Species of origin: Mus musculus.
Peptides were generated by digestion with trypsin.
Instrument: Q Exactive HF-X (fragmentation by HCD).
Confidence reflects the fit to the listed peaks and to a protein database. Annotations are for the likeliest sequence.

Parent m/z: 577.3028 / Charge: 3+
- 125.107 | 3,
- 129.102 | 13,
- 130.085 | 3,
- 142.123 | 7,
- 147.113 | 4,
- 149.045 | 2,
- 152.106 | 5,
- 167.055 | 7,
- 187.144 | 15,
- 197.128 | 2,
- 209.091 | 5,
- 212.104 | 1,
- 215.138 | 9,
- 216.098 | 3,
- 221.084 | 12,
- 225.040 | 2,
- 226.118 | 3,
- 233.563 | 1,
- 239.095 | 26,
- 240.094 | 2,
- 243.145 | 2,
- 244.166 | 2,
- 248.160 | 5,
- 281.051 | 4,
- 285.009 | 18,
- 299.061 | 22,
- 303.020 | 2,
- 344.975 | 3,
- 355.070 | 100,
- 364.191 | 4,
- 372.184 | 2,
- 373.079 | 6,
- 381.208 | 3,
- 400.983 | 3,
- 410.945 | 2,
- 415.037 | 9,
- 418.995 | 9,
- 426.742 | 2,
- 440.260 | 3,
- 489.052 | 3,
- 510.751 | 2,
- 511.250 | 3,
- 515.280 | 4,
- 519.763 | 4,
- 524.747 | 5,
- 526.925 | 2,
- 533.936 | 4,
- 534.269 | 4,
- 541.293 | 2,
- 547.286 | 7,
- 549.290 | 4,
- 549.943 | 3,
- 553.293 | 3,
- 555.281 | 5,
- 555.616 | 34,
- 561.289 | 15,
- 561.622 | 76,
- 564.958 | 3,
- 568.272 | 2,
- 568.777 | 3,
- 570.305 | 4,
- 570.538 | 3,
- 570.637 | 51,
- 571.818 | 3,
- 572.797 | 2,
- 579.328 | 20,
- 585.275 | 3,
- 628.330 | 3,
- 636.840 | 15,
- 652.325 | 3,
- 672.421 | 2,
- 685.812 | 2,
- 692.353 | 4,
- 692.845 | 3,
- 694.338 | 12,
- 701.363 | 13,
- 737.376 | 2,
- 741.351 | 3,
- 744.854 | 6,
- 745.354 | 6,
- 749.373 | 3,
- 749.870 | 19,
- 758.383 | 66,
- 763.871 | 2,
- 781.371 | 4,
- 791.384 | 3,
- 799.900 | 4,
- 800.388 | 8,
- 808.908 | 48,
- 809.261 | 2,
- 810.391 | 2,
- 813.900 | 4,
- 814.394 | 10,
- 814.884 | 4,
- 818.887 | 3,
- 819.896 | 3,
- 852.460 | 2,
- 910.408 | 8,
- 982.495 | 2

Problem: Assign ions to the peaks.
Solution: 147.113: y1 +K, 672.421: y5, 579.328: y9^2+, 636.840: y10^2+ +D, 701.363: y11^2+ +E, 758.383: y12^2+ +N, 808.908: y13^2+ +T, 215.138: b2 +LT, 129.102: y1-H2O, 130.085: y1-NH3, 628.330: y10-NH3^2+, 692.353: y11-H2O^2+, 692.845: y11-NH3^2+, 749.373: y12-H2O^2+, 749.870: y12-NH3^2+, 799.900: y13-H2O^2+, 800.388: y13-NH3^2+, 197.128: b2-H2O, 187.144: a2

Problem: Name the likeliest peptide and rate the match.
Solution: LTNEDSQNRQLRQK
Probability correct: 99%